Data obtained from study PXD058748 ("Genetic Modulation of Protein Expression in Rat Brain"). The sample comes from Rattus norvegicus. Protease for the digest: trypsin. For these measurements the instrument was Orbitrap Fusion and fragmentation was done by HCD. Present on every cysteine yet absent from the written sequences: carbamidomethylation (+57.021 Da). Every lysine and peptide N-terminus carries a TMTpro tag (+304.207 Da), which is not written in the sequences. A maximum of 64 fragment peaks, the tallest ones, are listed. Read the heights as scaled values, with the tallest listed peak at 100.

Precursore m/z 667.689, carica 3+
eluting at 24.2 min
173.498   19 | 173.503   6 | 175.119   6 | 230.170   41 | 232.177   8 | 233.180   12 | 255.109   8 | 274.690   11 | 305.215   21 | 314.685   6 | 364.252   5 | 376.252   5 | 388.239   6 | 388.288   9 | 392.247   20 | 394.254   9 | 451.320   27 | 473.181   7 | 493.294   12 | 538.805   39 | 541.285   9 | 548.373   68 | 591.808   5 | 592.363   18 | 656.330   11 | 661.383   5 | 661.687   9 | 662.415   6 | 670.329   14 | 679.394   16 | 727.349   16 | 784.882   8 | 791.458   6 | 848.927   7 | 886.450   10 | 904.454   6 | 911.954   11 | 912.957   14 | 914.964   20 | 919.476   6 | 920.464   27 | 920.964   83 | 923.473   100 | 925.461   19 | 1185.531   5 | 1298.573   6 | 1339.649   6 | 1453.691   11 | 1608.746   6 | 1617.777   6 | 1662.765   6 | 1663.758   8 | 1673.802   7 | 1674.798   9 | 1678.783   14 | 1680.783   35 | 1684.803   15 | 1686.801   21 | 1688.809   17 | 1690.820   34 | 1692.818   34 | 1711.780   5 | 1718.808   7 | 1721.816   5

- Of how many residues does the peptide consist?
  It has 12 residues.

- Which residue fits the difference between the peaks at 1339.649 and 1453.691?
  The spacing of 114.042 matches asparagine (N), whose residue mass is 114.043.

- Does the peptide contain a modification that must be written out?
  None.

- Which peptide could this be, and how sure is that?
  STVSMDREENPK
Match confidence: very high, 99%

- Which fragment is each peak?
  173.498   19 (?) | 173.503   6 (?) | 175.119   6 (?) | 230.170   41 (?) | 232.177   8 (?) | 233.180   12 (?) | 255.109   8 (?) | 274.690   11 (y2 2+) | 305.215   21 (whole tag) | 314.685   6 (?) | 364.252   5 (a1) | 376.252   5 (?) | 388.239   6 (?) | 388.288   9 (?) | 392.247   20 (b1) | 394.254   9 (?) | 451.320   27 (y1) | 473.181   7 (?) | 493.294   12 (b2) | 538.805   39 (y6 2+) | 541.285   9 (b7 2+) | 548.373   68 (y2) | 591.808   5 (?) | 592.363   18 (b3) | 656.330   11 (?) | 661.383   5 (b4-H2O) | 661.687   9 (prec-H2O 3+) | 662.415   6 (y3) | 670.329   14 (b9 2+) | 679.394   16 (b4) | 727.349   16 (b10 2+) | 784.882   8 (?) | 791.458   6 (y4) | 848.927   7 (?) | 886.450   10 (?) | 904.454   6 (?) | 911.954   11 (?) | 912.957   14 (?) | 914.964   20 (?) | 919.476   6 (?) | 920.464   27 (?) | 920.964   83 (?) | 923.473   100 (?) | 925.461   19 (b6) | 1185.531   5 (?) | 1298.573   6 (?) | 1339.649   6 (b9) | 1453.691   11 (b10) | 1608.746   6 (?) | 1617.777   6 (?) | 1662.765   6 (?) | 1663.758   8 (?) | 1673.802   7 (?) | 1674.798   9 (?) | 1678.783   14 (?) | 1680.783   35 (?) | 1684.803   15 (?) | 1686.801   21 (?) | 1688.809   17 (?) | 1690.820   34 (?) | 1692.818   34 (?) | 1711.780   5 (?) | 1718.808   7 (?) | 1721.816   5 (?)